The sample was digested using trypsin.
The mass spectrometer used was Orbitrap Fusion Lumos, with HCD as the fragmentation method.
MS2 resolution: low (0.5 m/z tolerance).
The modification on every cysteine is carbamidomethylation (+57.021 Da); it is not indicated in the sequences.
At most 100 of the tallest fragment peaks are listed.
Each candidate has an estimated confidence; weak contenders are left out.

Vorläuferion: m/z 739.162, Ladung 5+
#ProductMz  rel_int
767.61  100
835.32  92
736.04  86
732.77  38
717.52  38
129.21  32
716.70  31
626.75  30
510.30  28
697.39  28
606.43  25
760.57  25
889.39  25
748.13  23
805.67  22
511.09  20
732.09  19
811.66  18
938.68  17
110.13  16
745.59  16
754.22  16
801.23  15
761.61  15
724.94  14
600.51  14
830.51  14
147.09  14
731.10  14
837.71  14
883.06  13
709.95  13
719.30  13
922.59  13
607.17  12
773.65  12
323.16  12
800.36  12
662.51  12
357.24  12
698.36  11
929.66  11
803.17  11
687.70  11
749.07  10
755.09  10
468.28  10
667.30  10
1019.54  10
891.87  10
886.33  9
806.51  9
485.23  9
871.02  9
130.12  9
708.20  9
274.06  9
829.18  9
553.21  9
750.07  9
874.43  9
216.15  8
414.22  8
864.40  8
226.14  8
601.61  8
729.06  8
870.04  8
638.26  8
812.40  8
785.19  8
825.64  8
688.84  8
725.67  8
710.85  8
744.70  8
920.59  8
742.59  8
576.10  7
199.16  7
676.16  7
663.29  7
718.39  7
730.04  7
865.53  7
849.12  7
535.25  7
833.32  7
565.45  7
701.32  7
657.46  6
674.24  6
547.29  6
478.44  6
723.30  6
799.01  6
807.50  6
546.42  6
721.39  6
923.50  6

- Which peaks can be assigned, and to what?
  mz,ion
147.09,y1+
357.24,y3+
485.23,y4+
697.39,y6+
825.64,y7+
922.59,y8+
1019.54,y9+
760.57,y14++
829.18,y15++
674.24,b6+
938.68,b16++
129.21,y1-H2O+
468.28,y4-NH3+
767.61,y20-H2O+++
199.16,b2-H2O+
110.13,H immonium
698.36,y6+ iso1
923.50,y8+ iso1

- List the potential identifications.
  ESEKSLENETLNKEEDCHSPTSKPPKPDQPLK (secure, 99%)

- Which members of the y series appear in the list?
  y1, y3, y4, y6, y7, y8, y9, y14 and y15.

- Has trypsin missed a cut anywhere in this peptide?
  missed=2; after K4 and K13.

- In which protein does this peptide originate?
  Eukaryotic translation initiation factor 4B (Eif4b, Q8BGD9), residues 441 to 472.